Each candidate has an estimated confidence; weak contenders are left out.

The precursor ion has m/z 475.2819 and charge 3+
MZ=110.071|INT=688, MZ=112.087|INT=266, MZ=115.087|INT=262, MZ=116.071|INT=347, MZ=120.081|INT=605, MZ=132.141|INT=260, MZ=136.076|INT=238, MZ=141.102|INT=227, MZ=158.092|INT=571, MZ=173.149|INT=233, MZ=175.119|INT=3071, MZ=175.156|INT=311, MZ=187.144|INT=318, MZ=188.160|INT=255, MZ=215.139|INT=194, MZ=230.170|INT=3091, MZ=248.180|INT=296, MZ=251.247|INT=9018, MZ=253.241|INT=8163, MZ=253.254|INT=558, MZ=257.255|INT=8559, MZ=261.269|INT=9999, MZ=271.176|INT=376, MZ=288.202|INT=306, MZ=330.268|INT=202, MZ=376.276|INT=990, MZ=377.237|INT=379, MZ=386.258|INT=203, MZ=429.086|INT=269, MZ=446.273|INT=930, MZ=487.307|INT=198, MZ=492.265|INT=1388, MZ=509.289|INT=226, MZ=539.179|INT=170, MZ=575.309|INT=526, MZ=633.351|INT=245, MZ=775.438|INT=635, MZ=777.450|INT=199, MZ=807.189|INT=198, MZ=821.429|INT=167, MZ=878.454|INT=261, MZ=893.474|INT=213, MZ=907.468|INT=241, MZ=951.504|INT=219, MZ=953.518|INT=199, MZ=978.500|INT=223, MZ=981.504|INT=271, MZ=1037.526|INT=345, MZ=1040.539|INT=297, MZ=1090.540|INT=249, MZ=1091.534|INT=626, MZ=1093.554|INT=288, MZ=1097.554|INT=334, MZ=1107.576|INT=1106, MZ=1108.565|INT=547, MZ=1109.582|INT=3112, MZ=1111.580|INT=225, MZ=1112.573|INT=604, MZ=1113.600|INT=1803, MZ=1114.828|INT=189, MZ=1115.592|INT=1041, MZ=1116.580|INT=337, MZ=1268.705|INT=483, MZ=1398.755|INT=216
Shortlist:
1. (+229.16)-FDK(+229.16)EGTLR 90%
Formula: C58[13C]8H108N14[15N]2O18
Monoisotopic mass: 1422.8237 Da
Error: +0.1 ppm
Explained intensity: 17%
Cleavages seen: 6 of 7
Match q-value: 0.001
Protein: phosphoenolpyruvate carboxykinase (GTP) (MGAL_10B018446, A0A8B6CG53)
Organism: Mytilus galloprovincialis
Neutral mass: 1422.824 Da
Order not shown by the fragments: G5-T6
Peaks accounted for:
m/z 175.119: y1
m/z 288.202: y2
m/z 446.273: y4
m/z 575.309: y5
m/z 377.237: b1
m/z 492.265: b2
m/z 158.092: y1-NH3
m/z 271.176: y2-NH3
m/z 509.289: b5-H2O++
m/z 112.087: imm. R-NH3
m/z 120.081: imm. F
m/z 230.170: intact tag

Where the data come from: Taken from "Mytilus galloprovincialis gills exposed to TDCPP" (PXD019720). The sample was prepared from Mytilus galloprovincialis. Experimental condition: run type: fraction series; material: gills; mixed conditions: control, solvent control (acetone) and TDCPP 10 µg/L at 7 and 28 days; extract: high pH reversed-phase peptide fraction; fraction: fraction 6. Digestion of the proteins employed trypsin. Data acquired on LTQ Orbitrap Elite.